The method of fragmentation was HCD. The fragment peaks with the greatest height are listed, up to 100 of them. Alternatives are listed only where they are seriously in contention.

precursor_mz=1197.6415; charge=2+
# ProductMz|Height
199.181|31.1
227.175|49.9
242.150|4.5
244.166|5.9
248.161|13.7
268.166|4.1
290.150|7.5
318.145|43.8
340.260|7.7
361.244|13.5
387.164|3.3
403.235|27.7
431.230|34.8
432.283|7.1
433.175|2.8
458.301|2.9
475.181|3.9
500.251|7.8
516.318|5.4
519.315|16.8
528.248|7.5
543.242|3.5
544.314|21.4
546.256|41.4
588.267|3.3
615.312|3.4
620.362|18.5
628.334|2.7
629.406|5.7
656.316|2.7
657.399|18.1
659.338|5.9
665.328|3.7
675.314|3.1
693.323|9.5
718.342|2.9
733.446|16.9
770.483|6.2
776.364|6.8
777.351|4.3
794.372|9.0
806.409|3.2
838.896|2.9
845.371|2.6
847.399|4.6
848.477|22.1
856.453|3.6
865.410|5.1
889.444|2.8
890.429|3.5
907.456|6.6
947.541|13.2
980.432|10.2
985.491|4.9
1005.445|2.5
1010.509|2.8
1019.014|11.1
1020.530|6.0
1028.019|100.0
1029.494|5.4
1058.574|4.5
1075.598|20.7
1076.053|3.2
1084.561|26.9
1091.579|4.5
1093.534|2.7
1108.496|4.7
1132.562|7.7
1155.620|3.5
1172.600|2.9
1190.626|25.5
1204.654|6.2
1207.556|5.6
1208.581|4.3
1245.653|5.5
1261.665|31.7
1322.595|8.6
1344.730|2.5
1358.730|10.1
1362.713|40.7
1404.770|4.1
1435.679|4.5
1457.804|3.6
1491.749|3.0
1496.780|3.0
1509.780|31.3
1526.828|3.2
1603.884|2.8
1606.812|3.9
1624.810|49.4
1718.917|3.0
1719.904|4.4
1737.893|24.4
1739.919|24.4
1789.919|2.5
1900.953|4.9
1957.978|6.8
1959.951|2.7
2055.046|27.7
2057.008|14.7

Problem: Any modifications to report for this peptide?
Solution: Modifications to report: none.

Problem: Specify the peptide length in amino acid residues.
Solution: Length: 22 residues.

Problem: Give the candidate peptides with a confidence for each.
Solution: LILPGYIDFTADQVDLTSALTK, very high

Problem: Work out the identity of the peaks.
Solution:
| m/z | ion |
|---|---|
| 199.18 | a2 |
| 227.18 | b2 |
| 248.16 | y2 |
| 268.17 | int. LPG |
| 318.15 | int. PGY |
| 340.26 | b3 |
| 361.24 | y3 |
| 431.23 | int. LPGY |
| 432.28 | y4 |
| 519.32 | y5 |
| 546.26 | int. PGYID |
| 620.36 | y6 |
| 629.41 | a6 |
| 657.40 | b6 |
| 693.32 | int. PGYIDF |
| 733.45 | y7 |
| 770.48 | b7 |
| 848.48 | y8 |
| 947.54 | y9 |
| 1019.01 | y19-H2O 2+ |
| 1028.02 | y19 2+ |
| 1058.57 | y10-NH3 |
| 1075.60 | y10 |
| 1076.05 | y20-NH3 2+ |
| 1084.56 | y20 2+ |
| 1190.63 | y11 |
| 1204.65 | b11 |
| 1261.67 | y12 |
| 1362.71 | y13 |
| 1509.78 | y14 |
| 1624.81 | y15 |
| 1737.89 | y16 |
| 1900.95 | y17 |
| 1957.98 | y18 |
| 2055.05 | y19 |

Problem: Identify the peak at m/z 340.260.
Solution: That's b3 at m/z 340.260, in other words the first 3 residues (LIL), charge 1+.

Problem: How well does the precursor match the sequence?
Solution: Using the theoretical m/z of 1197.6438, one obtains an error of -1.9 ppm.